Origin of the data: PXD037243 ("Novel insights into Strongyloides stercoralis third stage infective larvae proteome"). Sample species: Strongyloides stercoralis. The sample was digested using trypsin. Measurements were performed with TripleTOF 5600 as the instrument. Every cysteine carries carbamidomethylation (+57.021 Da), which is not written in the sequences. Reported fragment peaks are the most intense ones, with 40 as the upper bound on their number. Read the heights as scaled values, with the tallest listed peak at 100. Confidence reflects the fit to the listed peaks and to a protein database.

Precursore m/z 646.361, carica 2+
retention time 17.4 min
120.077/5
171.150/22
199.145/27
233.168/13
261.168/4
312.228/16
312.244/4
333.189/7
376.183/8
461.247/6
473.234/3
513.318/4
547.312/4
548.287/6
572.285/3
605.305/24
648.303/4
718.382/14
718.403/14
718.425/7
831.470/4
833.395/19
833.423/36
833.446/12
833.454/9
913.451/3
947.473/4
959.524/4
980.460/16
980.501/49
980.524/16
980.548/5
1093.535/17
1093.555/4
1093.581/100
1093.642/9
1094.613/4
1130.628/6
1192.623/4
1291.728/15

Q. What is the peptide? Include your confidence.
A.
1) VVLFDIGSGAWK | 0.99

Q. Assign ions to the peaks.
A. y9 980.501, y8 833.423, b2 199.145, y6 605.305, a2 171.150, b3 312.228, y7 718.382, y2 333.189, y5 548.287, y4 461.247, y10 1093.555, y11 1192.623, b8 831.470, b10 959.524